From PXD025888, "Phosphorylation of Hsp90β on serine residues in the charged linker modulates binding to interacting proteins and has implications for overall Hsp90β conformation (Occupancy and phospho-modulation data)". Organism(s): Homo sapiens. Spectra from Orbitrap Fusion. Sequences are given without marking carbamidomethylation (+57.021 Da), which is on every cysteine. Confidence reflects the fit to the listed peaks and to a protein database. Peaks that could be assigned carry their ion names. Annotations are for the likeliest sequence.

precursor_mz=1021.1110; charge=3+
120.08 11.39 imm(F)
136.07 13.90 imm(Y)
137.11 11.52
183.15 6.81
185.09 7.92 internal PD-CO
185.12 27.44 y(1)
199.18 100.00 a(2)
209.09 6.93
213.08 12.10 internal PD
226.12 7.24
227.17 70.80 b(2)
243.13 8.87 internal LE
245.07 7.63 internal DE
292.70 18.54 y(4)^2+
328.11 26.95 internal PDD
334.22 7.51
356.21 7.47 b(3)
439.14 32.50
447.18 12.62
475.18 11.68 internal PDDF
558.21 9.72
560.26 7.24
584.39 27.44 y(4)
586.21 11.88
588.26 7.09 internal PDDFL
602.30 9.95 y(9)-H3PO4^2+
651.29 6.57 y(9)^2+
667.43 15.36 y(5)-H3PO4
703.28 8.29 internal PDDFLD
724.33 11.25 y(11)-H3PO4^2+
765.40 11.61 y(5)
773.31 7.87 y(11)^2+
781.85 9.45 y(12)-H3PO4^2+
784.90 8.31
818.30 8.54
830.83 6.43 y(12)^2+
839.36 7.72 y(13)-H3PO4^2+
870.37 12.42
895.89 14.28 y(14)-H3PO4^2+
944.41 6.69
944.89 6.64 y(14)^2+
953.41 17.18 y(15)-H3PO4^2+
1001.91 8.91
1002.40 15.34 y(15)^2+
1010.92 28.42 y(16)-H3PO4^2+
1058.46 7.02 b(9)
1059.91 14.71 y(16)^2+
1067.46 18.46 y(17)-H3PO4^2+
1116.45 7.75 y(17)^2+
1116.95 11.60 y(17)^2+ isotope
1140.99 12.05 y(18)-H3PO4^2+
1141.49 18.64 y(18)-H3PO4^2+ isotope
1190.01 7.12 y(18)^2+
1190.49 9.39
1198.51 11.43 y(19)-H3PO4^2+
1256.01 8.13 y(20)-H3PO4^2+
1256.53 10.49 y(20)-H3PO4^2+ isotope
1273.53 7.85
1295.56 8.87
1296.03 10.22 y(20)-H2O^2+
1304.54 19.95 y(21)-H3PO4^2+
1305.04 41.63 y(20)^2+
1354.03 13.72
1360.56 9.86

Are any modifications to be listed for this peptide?
Yes. Reportable: phosphorylation on T20, a heavy SILAC label on K22, a heavy SILAC label on R23 and a heavy SILAC label on R24.

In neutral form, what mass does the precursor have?
3060.311 Da, found by subtracting 1.00728 from the m/z and multiplying the difference by 3.

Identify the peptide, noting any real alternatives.
ILEPDDFLDDLDDEDYEEDT[Phospho]PK[Label:13C(6)15N(2)]R[Label:13C(6)15N(4)]R[Label:13C(6)15N(4)], 0.99

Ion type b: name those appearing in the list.
b2, b3 and b9.

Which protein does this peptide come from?
Zinc finger protein ubi-d4 (DPF2, Q92785), residues 157 to 180.

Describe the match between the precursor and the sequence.
Calculated m/z 1021.1113 implies an error of -0.3 ppm.

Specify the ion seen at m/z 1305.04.
m/z 1305.04 corresponds to y(20)^2+, i.e. the last 20 residues (DDFLDDLDDEDYEEDTPKRR), charge 2+.